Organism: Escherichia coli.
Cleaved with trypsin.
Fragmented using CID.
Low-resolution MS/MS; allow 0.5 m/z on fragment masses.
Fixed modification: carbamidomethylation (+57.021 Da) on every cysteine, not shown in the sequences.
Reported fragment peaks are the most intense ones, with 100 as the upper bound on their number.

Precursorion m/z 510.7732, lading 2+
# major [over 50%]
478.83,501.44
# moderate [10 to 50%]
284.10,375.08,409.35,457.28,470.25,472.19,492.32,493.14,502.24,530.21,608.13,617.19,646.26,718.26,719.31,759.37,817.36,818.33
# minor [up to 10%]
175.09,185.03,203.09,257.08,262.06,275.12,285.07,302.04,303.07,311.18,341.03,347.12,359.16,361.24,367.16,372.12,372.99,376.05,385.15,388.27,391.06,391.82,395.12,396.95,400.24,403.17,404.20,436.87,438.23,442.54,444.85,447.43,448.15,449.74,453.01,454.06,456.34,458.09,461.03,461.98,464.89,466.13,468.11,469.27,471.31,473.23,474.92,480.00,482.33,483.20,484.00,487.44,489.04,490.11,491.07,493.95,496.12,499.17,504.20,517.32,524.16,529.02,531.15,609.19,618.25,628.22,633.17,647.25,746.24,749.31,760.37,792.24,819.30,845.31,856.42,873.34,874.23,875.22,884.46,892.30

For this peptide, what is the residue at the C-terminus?
Lysine, K.

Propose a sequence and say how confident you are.
M[Oxidation]NIEELKK (99%)

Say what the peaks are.
prec-18^2+ = 501.44; a6 = 718.26; y5 = 646.26; b3 = 375.08; y6 = 759.37; y5 isotope = 647.25; b2 = 262.06; b6 = 746.24; y3 = 388.27; y6 isotope = 760.37; b4 = 504.20; b5 = 633.17; y7 = 873.34; y2 = 275.12; a3 = 347.12; b3 isotope = 376.05

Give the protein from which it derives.
Protein GnsA (gnsA, P0AC92), residues 1 to 8.